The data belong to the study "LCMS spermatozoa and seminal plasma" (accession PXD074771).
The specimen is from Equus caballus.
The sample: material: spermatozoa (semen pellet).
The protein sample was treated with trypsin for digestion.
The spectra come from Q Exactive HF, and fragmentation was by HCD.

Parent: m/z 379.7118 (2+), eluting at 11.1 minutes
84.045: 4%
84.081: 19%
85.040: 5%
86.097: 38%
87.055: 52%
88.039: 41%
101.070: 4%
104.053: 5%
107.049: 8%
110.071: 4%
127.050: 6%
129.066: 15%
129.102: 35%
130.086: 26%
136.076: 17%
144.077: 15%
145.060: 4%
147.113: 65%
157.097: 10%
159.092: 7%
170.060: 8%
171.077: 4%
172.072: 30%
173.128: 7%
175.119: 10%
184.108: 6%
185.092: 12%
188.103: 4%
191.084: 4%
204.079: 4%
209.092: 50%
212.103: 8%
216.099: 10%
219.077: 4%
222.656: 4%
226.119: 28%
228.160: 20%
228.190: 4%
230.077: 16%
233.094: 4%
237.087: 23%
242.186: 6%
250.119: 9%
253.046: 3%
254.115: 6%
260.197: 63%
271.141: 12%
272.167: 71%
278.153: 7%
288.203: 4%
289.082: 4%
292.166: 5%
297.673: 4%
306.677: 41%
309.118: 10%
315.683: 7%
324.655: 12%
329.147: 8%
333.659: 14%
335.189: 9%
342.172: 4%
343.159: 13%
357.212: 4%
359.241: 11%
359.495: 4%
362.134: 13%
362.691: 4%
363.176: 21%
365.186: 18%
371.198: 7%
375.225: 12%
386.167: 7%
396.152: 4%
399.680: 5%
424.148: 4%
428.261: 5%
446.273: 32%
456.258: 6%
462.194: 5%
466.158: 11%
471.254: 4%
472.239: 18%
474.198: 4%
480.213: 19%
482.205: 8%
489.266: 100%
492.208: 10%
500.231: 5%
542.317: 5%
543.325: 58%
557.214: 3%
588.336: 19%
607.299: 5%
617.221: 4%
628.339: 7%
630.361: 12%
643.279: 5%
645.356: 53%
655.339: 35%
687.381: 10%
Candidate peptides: {"AGSPSALR": 0.99}
Formula: C31H55N11O11
Precursor mass error: +1.0 ppm
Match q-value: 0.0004
Protein: Retinoic acid receptor responder 1 (RARRES1, A0A3Q2HRJ9)
Residues: 70-77
Protein's organism: Equus caballus
Order not shown by the fragments: none
Interpreted peaks: y5++ at 272.167, y5 at 543.325, y6-H2O++ at 306.677, L/I immonium at 86.097, y4 at 446.273, b2 at 129.066, internal SPSA at 343.159, y6 at 630.361, y3 at 359.241, b3 at 216.099, y7 at 687.381, y1 at 175.119, y7-H2O++ at 335.189, internal GSPS at 329.147, prec-NH3++ at 371.198, y6++ at 315.683, y4-H2O at 428.261, a2 at 101.070, y2 at 288.203, a3 at 188.103
Probable co-eluting peptide: NGVNDIK, 2+, precursor 380.20. Ions: y1 at 147.113, b2 at 172.072, y2 at 260.197, b3 at 271.141, y3 at 375.225, y4 at 489.266, y5 at 588.336, y6 at 645.356